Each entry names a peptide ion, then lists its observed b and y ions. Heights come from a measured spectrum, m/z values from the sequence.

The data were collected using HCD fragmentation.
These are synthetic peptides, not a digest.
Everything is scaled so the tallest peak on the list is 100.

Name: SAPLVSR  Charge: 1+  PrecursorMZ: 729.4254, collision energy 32
175.119   100 = y1
256.129   72 = b3
262.151   17 = y2
369.213   97 = b4
468.282   41 = b5
571.356   47 = y5

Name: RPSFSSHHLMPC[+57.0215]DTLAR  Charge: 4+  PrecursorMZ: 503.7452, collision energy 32
175.119   15 = y1
180.124   2 = y3(2+)
230.648   2 = y4(2+)
246.156   19 = y2
341.193   2 = b3
350.514   2 = b9(3+)
359.240   27 = y3
394.194   2 = b10(3+)
400.196   2 = b7(2+)
416.703   30 = y7(2+)
460.288   34 = y4
468.725   95 = b8(2+)
488.262   1 = b4
525.267   100 = b9(2+)
551.914   1 = b14(3+)
575.315   41 = y5
590.788   57 = b10(2+)
639.314   2 = b11(2+)
662.326   3 = b6
719.329   3 = b12(2+)
735.345   17 = y6
776.843   6 = b13(2+)
799.385   34 = b7
832.398   13 = y7
936.443   3 = b8
1049.528   1 = b9
1180.568   3 = b10

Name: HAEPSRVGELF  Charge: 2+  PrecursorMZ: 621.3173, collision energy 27
166.086   10 = y1
209.103   82 = b2
279.170   5 = y2
338.146   35 = b3
389.204   3 = b7(2+)
417.714   2 = b8(2+)
452.748   3 = y8(2+)
482.236   15 = b9(2+)
538.778   31 = b10(2+)
807.436   3 = y7
904.489   100 = y8
963.464   7 = b9
1033.531   98 = y9
1076.548   4 = b10
1104.568   68 = y10

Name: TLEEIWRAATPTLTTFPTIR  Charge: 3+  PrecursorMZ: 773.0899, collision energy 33
175.119   48 = y1
215.139   82 = b2
243.655   5 = y4(2+)
288.203   5 = y2
317.190   3 = y5(2+)
344.182   28 = b3
473.224   23 = b4
486.303   89 = y4
500.267   5 = b8(2+)
573.830   21 = y10(2+)
586.308   18 = b5
633.372   66 = y5
734.420   75 = y6
773.441   92 = y14(2+)
835.467   100 = y7
866.481   25 = y15(2+)
923.023   23 = y16(2+)
928.489   6 = b7
948.551   45 = y8
987.544   29 = y17(2+)
999.526   7 = b8
1049.599   30 = y9
1052.065   54 = y18(2+)
1070.563   30 = b9
1146.652   55 = y10
1171.611   57 = b10
1369.711   6 = b12

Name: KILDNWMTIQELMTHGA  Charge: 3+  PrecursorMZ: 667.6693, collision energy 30
147.076   17 = y2
242.186   17 = b2
284.135   67 = y3
355.270   13 = b3
385.183   70 = y4
443.708   20 = y8(2+)
470.297   13 = b4
500.250   10 = y9(2+)
501.758   23 = b8(2+)
516.224   83 = y5
584.340   23 = b5
629.308   90 = y6
758.350   100 = y7
770.420   67 = b6
886.409   80 = y8
901.460   43 = b7
999.493   20 = y9
1002.508   70 = b8
1100.541   27 = y10
1115.592   33 = b9

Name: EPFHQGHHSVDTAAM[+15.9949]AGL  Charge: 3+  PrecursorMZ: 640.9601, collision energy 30
132.102   35 = y1
189.123   38 = y2
260.160   13 = y3
511.230   5 = b4
578.768   3 = b10(2+)
636.281   8 = b11(2+)
686.805   13 = b12(2+)
722.324   57 = b13(2+)
757.842   100 = b14(2+)
831.360   27 = b15(2+)
833.369   3 = b7
866.878   3 = b16(2+)
895.389   5 = b17(2+)

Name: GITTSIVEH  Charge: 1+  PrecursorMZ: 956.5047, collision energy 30
156.077   94 = y1
171.113   5 = b2
272.160   13 = b3
285.119   68 = y2
373.208   9 = b4
384.188   100 = y3
460.240   31 = b5
497.272   27 = y4
573.324   21 = b6
584.304   25 = y5
672.393   16 = b7
685.352   12 = y6
786.399   18 = y7
801.435   9 = b8

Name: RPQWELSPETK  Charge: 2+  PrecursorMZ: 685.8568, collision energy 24
147.113   22 = y1
248.160   100 = y2
254.161   8 = b2
377.203   2 = y3
382.220   2 = b3
449.233   3 = b7(2+)
474.256   50 = y4
497.759   2 = b8(2+)
561.288   14 = y5
562.280   8 = b9(2+)
568.299   5 = b4
612.804   9 = b10(2+)
674.372   13 = y6
697.342   18 = b5
810.426   17 = b6
897.458   66 = b7
1117.552   4 = y9
1123.553   83 = b9
1214.605   5 = y10
1224.601   24 = b10

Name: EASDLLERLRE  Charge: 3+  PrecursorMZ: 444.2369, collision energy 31
148.060   100 = y1
201.087   11 = b2
287.177   7 = y4(2+)
288.119   2 = b3
304.162   11 = y2
351.698   13 = y5(2+)
403.146   3 = b4
408.240   42 = y6(2+)
417.246   2 = y3
464.782   71 = y7(2+)
516.230   10 = b5
522.296   52 = y8(2+)
565.812   100 = y9(2+)
592.325   1 = b10(2+)
601.330   13 = y10(2+)
629.314   88 = b6
758.357   36 = b7
815.473   28 = y6
928.557   9 = y7

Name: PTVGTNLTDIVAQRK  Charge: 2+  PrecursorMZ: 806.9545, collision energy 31
147.113   12 = y1
199.108   46 = b2
298.176   19 = b3
303.214   8 = y2
355.198   12 = b4
431.272   12 = y3
456.245   10 = b5
502.310   48 = y4
570.288   15 = b6
601.378   40 = y5
629.859   8 = y11(2+)
658.370   27 = y12(2+)
683.372   10 = b7
707.904   77 = y13(2+)
714.462   60 = y6
733.902   10 = b14(2+)
758.428   33 = y14(2+)
784.420   12 = b8
829.489   46 = y7
899.447   19 = b9
930.537   98 = y8
1012.531   8 = b10
1043.621   50 = y9
1157.664   50 = y10
1258.711   31 = y11
1315.733   100 = y12
1414.801   31 = y13
1515.849   12 = y14

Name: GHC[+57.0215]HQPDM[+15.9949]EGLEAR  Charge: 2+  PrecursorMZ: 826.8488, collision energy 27
195.088   15 = b2
246.156   15 = y2
355.118   31 = b3
492.177   31 = b4
545.304   15 = y5
620.236   85 = b5
649.793   15 = y11(2+)
729.809   69 = y12(2+)
821.382   15 = y7
832.315   15 = b7
1033.462   100 = y9
1161.521   23 = y10
1298.579   15 = y11
1407.542   15 = b12

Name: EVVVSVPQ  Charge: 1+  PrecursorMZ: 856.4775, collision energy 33
147.076   9 = y1
229.118   48 = b2
244.129   100 = y2
328.187   51 = b3
343.198   4 = y3
427.255   11 = b4
514.287   12 = b5

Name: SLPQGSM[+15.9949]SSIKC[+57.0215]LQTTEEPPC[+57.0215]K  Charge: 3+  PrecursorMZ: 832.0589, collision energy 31
147.113   7 = y1
201.123   12 = b2
307.143   6 = y2
404.196   12 = y3
501.249   100 = y4
630.292   10 = y5
745.853   6 = y12(2+)
759.334   23 = y6
804.356   16 = b8
845.911   2 = y14(2+)
860.382   13 = y7
889.427   4 = y15(2+)
961.430   24 = y8
1006.460   5 = y17(2+)
1034.971   24 = y18(2+)
1089.488   12 = y9
1099.000   5 = y19(2+)
1147.527   25 = y20(2+)
1202.572   6 = y10
1362.603   7 = y11
1490.698   2 = y12

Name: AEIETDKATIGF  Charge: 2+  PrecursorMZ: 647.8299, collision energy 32
166.086   96 = y1
201.087   100 = b2
223.108   65 = y2
314.171   23 = b3
336.192   6 = y3
443.214   6 = b4
480.238   4 = b9(2+)
491.248   4 = y9(2+)
544.261   6 = b5
565.290   6 = b11(2+)
636.372   6 = y6
751.398   13 = y7
787.383   6 = b7
852.446   46 = y8
858.420   13 = b8
959.468   33 = b9
981.489   38 = y9
1072.552   6 = b10
1094.573   13 = y10
1129.573   6 = b11